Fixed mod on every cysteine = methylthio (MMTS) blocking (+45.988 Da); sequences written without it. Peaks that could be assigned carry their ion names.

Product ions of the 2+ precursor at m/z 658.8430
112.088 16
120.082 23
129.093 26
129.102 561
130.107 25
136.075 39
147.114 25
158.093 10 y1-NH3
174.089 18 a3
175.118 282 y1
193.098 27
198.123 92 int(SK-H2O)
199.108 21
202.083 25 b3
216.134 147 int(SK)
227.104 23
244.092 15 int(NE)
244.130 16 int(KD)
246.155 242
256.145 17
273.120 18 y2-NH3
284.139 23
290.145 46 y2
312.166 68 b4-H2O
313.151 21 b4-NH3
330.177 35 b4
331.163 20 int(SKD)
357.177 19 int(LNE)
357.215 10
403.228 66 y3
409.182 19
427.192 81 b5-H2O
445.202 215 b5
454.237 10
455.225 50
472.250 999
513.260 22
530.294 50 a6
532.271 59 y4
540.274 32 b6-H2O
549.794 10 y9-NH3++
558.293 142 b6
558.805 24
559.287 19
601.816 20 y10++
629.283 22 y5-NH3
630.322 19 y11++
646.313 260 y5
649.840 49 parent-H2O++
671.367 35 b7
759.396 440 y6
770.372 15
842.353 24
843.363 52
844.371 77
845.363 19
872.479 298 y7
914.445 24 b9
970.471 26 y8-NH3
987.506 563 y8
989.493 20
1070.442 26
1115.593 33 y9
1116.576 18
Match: GGSKDILNEIDR - confident, 99%
Theoretical neutral mass: 1315.6732 Da
Precursor mass error: -1.3 ppm
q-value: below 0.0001
Protein match: T-complex protein 1 subunit gamma (CCT3, P39077)
Location: 383-394
Protein's organism: Saccharomyces cerevisiae
Precursor neutral mass: 1315.671 Da
Order not shown by the fragments: none

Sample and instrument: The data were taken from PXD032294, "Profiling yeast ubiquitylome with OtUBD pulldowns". The analysed material came from Saccharomyces cerevisiae. Digestion enzyme: trypsin. Instrument = Q Exactive.